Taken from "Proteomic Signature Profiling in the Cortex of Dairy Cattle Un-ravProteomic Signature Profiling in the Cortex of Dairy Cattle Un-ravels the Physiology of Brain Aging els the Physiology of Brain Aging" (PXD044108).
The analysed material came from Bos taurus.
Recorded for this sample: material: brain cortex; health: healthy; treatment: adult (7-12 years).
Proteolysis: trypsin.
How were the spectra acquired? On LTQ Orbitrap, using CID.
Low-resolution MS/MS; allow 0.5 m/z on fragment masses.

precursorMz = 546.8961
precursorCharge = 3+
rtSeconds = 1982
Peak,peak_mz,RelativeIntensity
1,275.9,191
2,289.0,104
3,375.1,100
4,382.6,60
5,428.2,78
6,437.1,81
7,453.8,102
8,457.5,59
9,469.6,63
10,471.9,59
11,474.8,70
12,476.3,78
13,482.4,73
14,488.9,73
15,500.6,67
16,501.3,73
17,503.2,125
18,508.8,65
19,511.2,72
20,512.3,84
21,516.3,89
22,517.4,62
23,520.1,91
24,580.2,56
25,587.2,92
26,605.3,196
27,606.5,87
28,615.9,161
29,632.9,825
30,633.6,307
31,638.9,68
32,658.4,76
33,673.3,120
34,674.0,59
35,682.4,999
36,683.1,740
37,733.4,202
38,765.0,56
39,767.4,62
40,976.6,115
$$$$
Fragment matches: y4 476.3, y5 605.3, y7 733.4, y10 976.6, y10²⁺ 488.9, y12²⁺ 632.9, b3 375.1, b8²⁺ 453.8, b9²⁺ 482.4, y5-H2O 587.2, y6-H2O 658.4, b2 or y2 275.9, b13-H2O²⁺ or y13-H2O²⁺ 673.3, y13²⁺ or b13²⁺ 682.4, y5 13C 606.5
Matches: {"DC[Carbamidomethyl]VC[Carbamidomethyl]KGGEGAEAEEK": "99%"}
Calculated monoisotopic mass: 1637.6661 Da
Intensity explained: 54%
Cleavages seen: 6 of 14
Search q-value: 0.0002
Order taken from the database: D1-V3, C4-K5, G6-E8, A12-K15